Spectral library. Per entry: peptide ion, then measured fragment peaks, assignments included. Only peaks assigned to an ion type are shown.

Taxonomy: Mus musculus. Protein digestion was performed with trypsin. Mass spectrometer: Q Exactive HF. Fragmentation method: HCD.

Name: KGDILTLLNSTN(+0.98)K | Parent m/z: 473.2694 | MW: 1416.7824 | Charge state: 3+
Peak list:
1) 129.102,87 y1-H2O
2) 130.086,45 y1-NH3
3) 147.113,92 y1
4) 187.144,36 internal LT-CO
5) 197.127,15 internal LT-H2O
6) 215.139,23 internal LT
7) 228.135,12 internal LN
8) 262.140,61 y2
9) 363.189,30 y3
10) 414.239,46 b4
11) 450.221,40 y4
12) 499.327,22 a5
13) 527.318,47 b5
14) 564.261,100 y5
15) 610.358,65 b6-H2O
16) 628.367,53 b6
17) 677.344,78 y6
18) 723.446,32 b7-H2O
19) 741.451,75 b7
20) 790.435,23 y7
Match confidence: almost certain

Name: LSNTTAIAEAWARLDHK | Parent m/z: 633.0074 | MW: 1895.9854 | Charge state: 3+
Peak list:
1) 102.055,28 imm E
2) 110.072,57 imm H
3) 129.103,100 y1-H2O
4) 130.087,50 y1-NH3
5) 147.113,95 y1
6) 173.129,92 a2
7) 201.123,65 b2
8) 266.161,25 y2-H2O
9) 284.172,94 y2
10) 598.813,27 y10^2
11) 655.356,26 y11^2
12) 690.872,51 y12^2
13) 739.423,24 y6
14) 741.399,52 y13^2
15) 791.920,33 y14^2
16) 848.945,46 y15^2
17) 892.456,45 y16^2
18) 925.491,25 y7
19) 1196.613,43 y10
Match confidence: almost certain